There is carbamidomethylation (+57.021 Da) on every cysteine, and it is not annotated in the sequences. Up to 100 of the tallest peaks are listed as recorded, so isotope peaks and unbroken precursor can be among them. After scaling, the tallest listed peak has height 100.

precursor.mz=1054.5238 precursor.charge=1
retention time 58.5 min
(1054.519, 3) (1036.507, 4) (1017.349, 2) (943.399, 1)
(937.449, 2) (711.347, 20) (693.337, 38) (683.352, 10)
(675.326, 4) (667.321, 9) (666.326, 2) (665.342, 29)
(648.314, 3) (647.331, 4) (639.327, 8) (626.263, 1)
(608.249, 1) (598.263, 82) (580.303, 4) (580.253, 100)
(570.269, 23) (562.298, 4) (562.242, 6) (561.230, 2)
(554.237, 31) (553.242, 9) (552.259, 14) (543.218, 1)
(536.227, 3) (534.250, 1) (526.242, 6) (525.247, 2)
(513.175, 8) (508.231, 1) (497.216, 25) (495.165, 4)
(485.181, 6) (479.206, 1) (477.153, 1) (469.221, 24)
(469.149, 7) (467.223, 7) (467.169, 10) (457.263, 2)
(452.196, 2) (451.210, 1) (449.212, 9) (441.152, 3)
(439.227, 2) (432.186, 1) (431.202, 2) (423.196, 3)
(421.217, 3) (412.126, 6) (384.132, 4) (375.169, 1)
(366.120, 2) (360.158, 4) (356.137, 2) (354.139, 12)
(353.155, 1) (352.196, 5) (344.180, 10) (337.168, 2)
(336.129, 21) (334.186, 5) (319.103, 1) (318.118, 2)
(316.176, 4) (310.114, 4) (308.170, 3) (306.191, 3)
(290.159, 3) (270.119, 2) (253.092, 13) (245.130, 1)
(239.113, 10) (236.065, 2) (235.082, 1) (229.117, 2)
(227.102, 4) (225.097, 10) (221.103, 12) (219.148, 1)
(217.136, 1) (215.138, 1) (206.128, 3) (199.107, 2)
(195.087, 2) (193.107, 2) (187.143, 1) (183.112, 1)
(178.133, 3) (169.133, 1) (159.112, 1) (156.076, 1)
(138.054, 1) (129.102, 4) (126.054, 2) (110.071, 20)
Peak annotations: 344.180 (y3); 457.263 (y4); 245.130 (b2); 360.158 (b3); 497.216 (b4); 598.263 (b5); 711.347 (b6); 937.449 (b8); 229.117 (y2-H2O); 479.206 (b4-H2O); 580.253 (b5-H2O); 693.337 (b6-H2O); 217.136 (a2); 469.221 (a4); 570.269 (a5); 683.352 (a6); 1036.507 (p-H2O); 1054.519 (p); 187.143 (internal TI-CO); 199.107 (internal PE-CO); 215.138 (internal TI); 221.103 (internal HT-H2O); 225.097 (internal DH-CO); 227.102 (internal PE); 239.113 (internal HT); 253.092 (internal DH); 334.186 (internal HTI-H2O); 336.129 (internal DHT-H2O); 352.196 (internal HTI); 354.139 (internal DHT); 384.132 (internal MDH); 467.223 (internal DHTI); 485.181 (internal MDHT); 110.071 (immonium H)
Best match: LMDHTIPEV
Match confidence: 99%
Alternatives: none
PTMs: none
Monoisotopic mass: 1053.5165 Da
Precursor error: +0.0 ppm
Share of listed intensity explained: 64%
Cleavages seen: 6 of 8
Order not shown by the fragments: L1-M2, P7-E8

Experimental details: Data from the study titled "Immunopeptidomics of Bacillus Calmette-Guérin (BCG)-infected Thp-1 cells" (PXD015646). Recorded for this sample: organism: Homo sapiens infected with Mycobacterium bovis BCG; strain: THP-1; material: macrophage-like cells (PMA-differentiated); treatment: infection with BCG-GFP; extract: HLA class I-bound peptides (W6/32 immunoprecipitation); fraction: pooled odd HPLC fractions. Digestion enzyme: none used. The instrument used was Orbitrap Fusion Lumos.